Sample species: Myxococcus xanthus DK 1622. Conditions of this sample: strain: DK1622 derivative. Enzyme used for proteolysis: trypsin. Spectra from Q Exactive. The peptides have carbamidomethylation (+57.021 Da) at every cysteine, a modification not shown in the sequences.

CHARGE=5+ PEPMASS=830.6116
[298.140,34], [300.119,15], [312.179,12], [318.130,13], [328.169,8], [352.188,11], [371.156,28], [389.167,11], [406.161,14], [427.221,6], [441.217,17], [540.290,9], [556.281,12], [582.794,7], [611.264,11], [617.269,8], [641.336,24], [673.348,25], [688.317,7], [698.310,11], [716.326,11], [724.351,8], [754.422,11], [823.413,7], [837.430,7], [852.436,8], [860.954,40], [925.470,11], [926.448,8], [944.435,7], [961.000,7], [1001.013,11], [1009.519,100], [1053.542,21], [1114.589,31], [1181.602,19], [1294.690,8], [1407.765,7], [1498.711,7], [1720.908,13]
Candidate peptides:
  SETAPMVLDTEGTAIFEEPIPAEPTDLLQGNQLTVEHR (0.99)
Molecular formula: C180H286N46O64S
Calculated monoisotopic mass: 4148.0260 Da
Precursor mass error: -1.0 ppm
Share of listed intensity explained: 91%
Bonds covered: 18 of 37
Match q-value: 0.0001
Source protein: Lipoprotein (MXAN_6709, Q1CXP7)
Organism: Myxococcus xanthus
Observed mass: 4148.022 Da
Peaks accounted for:
[298.140,34] (internal-PAE), [300.119,15] (b_3-H2O), [312.179,12] (y_2), [318.130,13] (b_3), [328.169,8] (internal-PMV), [352.188,11] (n/a), [371.156,28] (b_4-H2O), [389.167,11] (b_4), [406.161,14] (internal-FEE), [427.221,6] (internal-PTDL), [441.217,17] (y_3), [540.290,9] (y_4), [556.281,12] (internal-PMVLD), [582.794,7] (y_10-NH3 2+), [611.264,11] (internal-PAEPTD), [617.269,8] (n/a), [641.336,24] (y_5), [673.348,25] (y_18 3+), [688.317,7] (n/a), [698.310,11] (b_7-H2O), [716.326,11] (b_7), [724.351,8] (n/a), [754.422,11] (y_6), [823.413,7] (n/a), [837.430,7] (n/a), [852.436,8] (y_15-NH3 2+), [860.954,40] (y_15 2+), [925.470,11] (y_16 2+), [926.448,8] (n/a), [944.435,7] (b_9), [961.000,7] (y_17 2+), [1001.013,11] (y_18-NH3 2+), [1009.519,100] (y_18 2+), [1053.542,21] (y_9), [1114.589,31] (y_20 2+), [1181.602,19] (y_10), [1294.690,8] (y_11), [1407.765,7] (y_12), [1498.711,7] (b_15-H2O), [1720.908,13] (y_15)